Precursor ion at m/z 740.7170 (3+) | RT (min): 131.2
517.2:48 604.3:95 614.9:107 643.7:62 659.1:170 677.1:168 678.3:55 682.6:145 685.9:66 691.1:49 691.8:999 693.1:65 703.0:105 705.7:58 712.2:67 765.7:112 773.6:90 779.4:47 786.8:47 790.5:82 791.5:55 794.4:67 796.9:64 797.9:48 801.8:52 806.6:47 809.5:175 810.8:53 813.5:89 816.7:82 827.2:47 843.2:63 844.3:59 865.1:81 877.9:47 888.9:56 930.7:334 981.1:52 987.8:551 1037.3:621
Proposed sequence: DVC(+57.02)EKAISIIMGLVSSRNVE
How sure: near certain
Modifications: carbamidomethylation on C3; Molecular formula: C93H162N26O32S2; Calculated mass: 2219.1290 Da; Bonds covered: 8 of 19; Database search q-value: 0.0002; Species: Schizosaccharomyces pombe
Interpreted peaks: 517.2 y4; 604.3 y5; 691.8 b19(3+); 703.0 y13(2+); 765.7 b14(2+); 790.5 y7; 791.5 y7 13C; 816.7 b7; 930.7 b17(2+); 987.8 b18(2+); 1037.3 b19(2+)

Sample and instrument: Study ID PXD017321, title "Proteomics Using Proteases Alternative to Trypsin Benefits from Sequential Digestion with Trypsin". Material from Schizosaccharomyces pombe OY26 was analysed. Conditions of this sample: strain: oy26; material: whole cell lysate; extract: in-gel digest with AspN. The proteins underwent Asp-N digestion. The instrument in this experiment was LTQ Orbitrap Elite; ions were fragmented by CID. Fragments were measured at unit resolution, so match them within 0.5 m/z.